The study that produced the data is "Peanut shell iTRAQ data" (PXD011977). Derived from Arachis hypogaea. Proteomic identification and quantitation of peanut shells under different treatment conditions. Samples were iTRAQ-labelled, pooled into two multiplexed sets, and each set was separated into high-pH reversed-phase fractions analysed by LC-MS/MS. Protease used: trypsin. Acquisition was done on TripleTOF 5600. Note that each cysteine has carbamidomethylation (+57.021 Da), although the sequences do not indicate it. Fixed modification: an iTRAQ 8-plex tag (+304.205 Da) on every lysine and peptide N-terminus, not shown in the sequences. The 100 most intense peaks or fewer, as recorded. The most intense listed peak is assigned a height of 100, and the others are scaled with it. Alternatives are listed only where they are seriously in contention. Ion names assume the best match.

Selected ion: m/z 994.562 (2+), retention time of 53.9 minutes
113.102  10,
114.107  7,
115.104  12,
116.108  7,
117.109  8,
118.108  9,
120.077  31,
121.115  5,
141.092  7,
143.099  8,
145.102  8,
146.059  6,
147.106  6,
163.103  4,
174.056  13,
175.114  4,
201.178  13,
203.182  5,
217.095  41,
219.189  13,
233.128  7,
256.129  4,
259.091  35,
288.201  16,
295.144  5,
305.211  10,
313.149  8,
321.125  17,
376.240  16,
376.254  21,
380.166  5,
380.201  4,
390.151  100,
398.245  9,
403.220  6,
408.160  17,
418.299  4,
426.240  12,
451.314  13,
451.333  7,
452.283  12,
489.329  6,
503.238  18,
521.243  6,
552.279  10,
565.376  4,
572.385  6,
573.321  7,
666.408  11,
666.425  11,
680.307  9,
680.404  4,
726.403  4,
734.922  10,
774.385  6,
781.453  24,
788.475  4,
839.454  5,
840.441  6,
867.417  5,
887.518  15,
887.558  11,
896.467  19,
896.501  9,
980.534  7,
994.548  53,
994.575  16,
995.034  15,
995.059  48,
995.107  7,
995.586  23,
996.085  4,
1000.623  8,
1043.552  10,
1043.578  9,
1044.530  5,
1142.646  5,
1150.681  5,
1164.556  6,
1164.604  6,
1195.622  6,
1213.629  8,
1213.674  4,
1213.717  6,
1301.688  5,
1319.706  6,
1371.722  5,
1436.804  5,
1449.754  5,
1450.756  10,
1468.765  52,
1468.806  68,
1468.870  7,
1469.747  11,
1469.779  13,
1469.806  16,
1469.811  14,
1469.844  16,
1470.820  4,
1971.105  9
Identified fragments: 994.548 = p^2 | 288.201 = y2 | 115.104 = reporter ion | 452.283 = b1 | 113.102 = reporter ion | 118.108 = reporter ion | 117.109 = reporter ion | 114.107 = reporter ion | 116.108 = reporter ion | 1195.622 = y10 | 839.454 = y7 | 121.115 = reporter ion | 565.376 = b2 | 680.404 = b3
Candidate: FLDILQDLHGEDLR
Estimated probability: 25%
Lower-ranked matches: FLDILQDLHGEDIR - 25%
The I/L forms fit the peaks equally well.